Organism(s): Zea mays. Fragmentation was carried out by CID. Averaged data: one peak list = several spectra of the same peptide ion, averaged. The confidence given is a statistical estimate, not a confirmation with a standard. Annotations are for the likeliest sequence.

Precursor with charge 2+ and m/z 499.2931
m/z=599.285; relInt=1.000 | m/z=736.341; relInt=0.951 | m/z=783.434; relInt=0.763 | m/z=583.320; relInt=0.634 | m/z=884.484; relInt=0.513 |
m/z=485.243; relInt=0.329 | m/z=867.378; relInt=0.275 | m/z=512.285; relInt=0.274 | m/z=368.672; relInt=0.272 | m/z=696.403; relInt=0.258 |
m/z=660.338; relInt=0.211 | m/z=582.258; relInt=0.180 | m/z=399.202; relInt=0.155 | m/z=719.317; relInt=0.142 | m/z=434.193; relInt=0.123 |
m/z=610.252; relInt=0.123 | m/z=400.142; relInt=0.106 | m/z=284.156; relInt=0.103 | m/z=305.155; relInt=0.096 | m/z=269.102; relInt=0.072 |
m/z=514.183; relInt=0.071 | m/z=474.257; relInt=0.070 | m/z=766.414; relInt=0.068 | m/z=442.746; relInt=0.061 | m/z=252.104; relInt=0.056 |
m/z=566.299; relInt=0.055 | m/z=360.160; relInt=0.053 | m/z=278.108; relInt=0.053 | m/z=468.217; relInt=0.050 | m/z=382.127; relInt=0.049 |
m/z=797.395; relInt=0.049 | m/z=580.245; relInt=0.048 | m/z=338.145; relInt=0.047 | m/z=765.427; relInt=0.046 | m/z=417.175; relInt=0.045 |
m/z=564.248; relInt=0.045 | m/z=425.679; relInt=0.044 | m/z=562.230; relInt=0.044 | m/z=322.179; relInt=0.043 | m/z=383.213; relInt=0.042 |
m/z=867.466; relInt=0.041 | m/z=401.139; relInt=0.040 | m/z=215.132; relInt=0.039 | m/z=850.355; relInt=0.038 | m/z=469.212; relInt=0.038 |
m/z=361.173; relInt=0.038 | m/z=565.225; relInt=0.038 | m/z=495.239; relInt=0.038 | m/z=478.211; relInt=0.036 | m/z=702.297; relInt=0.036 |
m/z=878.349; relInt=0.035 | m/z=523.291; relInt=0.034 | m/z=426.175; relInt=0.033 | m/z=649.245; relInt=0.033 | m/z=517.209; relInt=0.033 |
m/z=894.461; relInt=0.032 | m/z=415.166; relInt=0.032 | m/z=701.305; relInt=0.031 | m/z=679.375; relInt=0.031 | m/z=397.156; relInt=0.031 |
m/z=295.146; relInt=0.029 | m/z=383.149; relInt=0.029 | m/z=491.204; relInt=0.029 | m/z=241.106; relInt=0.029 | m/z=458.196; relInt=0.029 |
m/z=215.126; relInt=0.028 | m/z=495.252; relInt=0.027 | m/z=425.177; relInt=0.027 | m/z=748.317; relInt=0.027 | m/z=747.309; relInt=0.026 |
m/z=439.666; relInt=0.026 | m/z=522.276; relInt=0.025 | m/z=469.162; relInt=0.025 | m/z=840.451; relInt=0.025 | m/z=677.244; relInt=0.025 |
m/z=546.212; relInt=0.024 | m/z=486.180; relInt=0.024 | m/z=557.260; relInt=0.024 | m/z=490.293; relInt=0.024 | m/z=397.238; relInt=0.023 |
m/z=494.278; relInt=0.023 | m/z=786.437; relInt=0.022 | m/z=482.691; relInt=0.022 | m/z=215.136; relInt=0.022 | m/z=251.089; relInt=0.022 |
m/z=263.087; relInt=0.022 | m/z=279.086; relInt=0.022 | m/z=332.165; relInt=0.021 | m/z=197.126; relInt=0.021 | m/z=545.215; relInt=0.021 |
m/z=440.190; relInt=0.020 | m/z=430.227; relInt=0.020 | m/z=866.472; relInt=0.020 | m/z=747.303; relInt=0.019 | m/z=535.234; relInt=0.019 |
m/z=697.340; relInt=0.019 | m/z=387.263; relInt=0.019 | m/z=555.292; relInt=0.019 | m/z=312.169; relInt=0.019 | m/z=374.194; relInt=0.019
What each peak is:
312.169  y2 +HR
399.202  y3 +S
512.285  y4 +L
583.320  y5 +A
696.403  y6 +I
783.434  y7 +S
884.484  y8 +T
442.746  y8^2
215.136  b2 +IT
295.146  y2-NH3
494.278  y4-H2O
495.252  y4-NH3
566.299  y5-NH3
679.375  y6-NH3
765.427  y7-H2O
766.414  y7-NH3
383.213  y7-H2O^2
866.472  y8-H2O
867.466  y8-NH3
197.126  b2-H2O
284.156  b3-H2O
397.238  b4-H2O
Interpretation: ITSIALSHR
Confidence: 0.99
Elemental formula: C43H76N14O13
Share of listed intensity explained: 35%
Cleavages seen: 7 of 8
Stretches of unproven order: H8-R9